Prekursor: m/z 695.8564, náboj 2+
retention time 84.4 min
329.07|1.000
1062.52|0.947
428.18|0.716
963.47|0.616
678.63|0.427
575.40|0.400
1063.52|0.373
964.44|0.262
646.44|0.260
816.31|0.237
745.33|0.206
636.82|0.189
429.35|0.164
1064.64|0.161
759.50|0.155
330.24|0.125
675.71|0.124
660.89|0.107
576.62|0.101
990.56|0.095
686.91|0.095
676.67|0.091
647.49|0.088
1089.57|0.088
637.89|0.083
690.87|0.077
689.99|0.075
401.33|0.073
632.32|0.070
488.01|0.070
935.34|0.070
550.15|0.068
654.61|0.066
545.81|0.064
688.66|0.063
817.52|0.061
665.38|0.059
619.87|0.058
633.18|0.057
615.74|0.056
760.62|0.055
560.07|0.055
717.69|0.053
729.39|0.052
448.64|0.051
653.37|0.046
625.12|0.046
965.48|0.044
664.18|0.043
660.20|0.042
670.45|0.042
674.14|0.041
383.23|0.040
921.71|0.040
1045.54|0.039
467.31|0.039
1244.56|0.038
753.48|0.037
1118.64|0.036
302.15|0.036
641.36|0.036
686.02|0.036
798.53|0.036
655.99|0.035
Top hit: DWVC(cam)ALAFVPGR
Reliability: 99%
Modified residues: carbamidomethylation on C4
Monoisotopic mass: 1389.6863 Da
Bond coverage: 7 of 11
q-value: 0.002
Protein match: Kinesin-like protein KIF21B (Kif21b, Q9QXL1)
Measured neutral mass: 1389.698 Da
Residues whose order the peaks leave open: D1-W2, C4-A5, P10-R12
Identified fragments: y3 at 329.07, b9 at 1062.52, y4 at 428.18, b8 at 963.47, y5 at 575.40, b9 13C at 1063.52, b8 13C at 964.44, y6 at 646.44, b7 at 816.31, b6 at 745.33, y4 13C at 429.35, y7 at 759.50, y9 at 990.56, p-H2O++ at 686.91, y6 13C at 647.49, y10 at 1089.57, b3 at 401.33, b5 at 632.32, y7 13C at 760.62, b3-H2O at 383.23, b2 at 302.15

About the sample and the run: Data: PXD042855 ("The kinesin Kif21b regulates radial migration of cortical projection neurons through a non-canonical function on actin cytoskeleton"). The biological material was derived from Mus musculus. Sample conditions: material: brain cortex; time: embryonic day 18. Digestion protease: trypsin. The mass spectrometer used was Orbitrap Exploris 480, with CID as the fragmentation method. Expect fragment mass errors of up to 0.5 m/z.